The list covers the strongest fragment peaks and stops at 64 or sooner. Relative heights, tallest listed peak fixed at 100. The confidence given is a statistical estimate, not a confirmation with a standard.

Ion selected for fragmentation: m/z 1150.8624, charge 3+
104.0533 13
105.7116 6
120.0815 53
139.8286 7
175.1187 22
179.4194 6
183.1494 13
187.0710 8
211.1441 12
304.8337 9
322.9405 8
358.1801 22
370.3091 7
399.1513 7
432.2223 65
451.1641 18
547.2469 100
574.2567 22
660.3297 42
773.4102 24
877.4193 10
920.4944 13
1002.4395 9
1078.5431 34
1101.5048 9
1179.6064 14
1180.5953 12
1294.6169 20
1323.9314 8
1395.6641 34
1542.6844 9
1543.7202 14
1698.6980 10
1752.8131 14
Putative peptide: ETGEVKDQDVFMGDFPIM[Oxidation]TDTGTFIIN[Deamidated]GAER (50%) or ETGEVKDQDVFM[Oxidation]GDFPIMTDTGTFIIN[Deamidated]GAER (40%)
The site of the modification is ambiguous.
Protein: DNA-directed RNA polymerase subunit beta (rpoB, P37870); Protein positions: 102-132; Species: Bacillus subtilis; Observed mass: 3449.565 Da
Ions assigned for the first candidate: 175.1187 = y(1); 432.2223 = y(4); 547.2469 = y(5); 660.3297 = y(6); 773.4102 = y(7); 920.4944 = y(8); 1078.5431 = y(10); 1179.6064 = y(11); 1294.6169 = y(12); 1395.6641 = y(13); 1542.6844 = y(14); 1752.8131 = y(16); 1002.4395 = b(9); 1101.5048 = b(10); 1698.6980 = b(15); 399.1513 = b(4)-H2O; 183.1494 = int. PI-CO; 187.0710 = int. GE; 211.1441 = int. PI; 358.1801 = int. PIM[Oxidation]; 451.1641 = int. FMGD; 574.2567 = int. PIM[Oxidation]TD; 104.0533 = imm M; 120.0815 = imm F

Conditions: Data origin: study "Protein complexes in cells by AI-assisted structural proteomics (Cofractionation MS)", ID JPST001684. Source organism: Bacillus subtilis subsp. subtilis str. 168. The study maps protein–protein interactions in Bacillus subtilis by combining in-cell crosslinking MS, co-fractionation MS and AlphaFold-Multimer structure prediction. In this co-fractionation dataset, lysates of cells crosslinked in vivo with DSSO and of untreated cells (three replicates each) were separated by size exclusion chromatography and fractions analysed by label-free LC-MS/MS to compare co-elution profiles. Experimental condition: strain: 168. For digestion, trypsin was used. The experiment used Q Exactive as its mass spectrometer.